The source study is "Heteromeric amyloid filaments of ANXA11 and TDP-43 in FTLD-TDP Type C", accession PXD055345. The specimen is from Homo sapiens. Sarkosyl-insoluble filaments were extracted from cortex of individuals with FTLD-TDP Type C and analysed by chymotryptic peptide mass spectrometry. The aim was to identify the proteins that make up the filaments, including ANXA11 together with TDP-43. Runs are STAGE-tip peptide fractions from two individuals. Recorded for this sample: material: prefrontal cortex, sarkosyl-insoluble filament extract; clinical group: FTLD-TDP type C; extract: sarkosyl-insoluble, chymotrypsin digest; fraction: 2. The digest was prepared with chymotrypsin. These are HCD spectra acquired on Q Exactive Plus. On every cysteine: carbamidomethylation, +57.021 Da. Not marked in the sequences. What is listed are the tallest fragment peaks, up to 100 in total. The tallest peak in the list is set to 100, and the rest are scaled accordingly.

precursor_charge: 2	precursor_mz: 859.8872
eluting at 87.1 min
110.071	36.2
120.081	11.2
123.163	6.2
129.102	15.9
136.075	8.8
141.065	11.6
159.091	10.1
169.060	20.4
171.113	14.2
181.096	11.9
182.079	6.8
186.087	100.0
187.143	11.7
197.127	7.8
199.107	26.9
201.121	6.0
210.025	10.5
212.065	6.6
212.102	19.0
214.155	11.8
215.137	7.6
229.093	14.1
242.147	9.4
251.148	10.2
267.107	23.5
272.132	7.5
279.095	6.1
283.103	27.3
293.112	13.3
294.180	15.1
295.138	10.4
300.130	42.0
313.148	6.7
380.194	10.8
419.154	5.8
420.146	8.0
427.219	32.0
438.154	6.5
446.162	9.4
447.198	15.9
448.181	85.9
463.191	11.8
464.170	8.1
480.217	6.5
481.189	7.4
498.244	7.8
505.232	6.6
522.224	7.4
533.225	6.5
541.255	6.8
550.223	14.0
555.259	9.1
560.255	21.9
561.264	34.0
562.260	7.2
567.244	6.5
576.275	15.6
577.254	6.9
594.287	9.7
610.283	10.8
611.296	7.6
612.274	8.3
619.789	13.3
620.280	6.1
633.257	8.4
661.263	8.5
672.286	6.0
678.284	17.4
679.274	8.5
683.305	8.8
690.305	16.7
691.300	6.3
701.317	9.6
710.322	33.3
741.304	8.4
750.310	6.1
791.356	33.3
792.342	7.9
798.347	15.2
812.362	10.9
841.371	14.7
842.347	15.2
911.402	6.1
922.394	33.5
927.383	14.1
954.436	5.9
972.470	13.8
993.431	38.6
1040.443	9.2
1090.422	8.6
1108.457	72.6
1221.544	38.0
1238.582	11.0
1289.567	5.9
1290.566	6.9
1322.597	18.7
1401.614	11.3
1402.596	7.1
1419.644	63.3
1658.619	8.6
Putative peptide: ANNPTLDAMTEIHEY (confident)
Modifications: none | Chemical formula: C73H111N19O27S | Theoretical neutral mass: 1717.7618 Da | Bonds covered: 12 of 14 | Protein's organism: Homo sapiens | Precursor neutral mass: 1717.760 Da
Labelled peaks: imm H = 110.071; imm Y = 136.075; b(2)-NH3 = 169.060; internal PT-CO = 171.113; internal PT-H2O = 181.096; y(1) = 182.079; b(2) = 186.087; internal TL-CO = 187.143; internal TL-H2O = 197.127; internal PT = 199.107; internal NP = 212.102; internal TL = 215.137; internal NN = 229.093; internal IH = 251.148; internal HE = 267.107; a(3) = 272.132; b(3)-NH3 = 283.103; y(2)-H2O = 293.112; internal NPT-H2O = 295.138; b(3) = 300.130; internal NPT = 313.148; internal EIH = 380.194; internal PTLD = 427.219; y(3) = 448.181; b(5)-H2O = 480.217; y(4) = 561.264; b(6)-NH3 = 594.287; y(5) = 690.305; y(12)-H2O++ = 701.317; y(12)++ = 710.322; y(6) = 791.356; y(7) = 922.394; y(8) = 993.431; y(9) = 1108.457; y(10) = 1221.544; y(11) = 1322.597; y(12) = 1419.644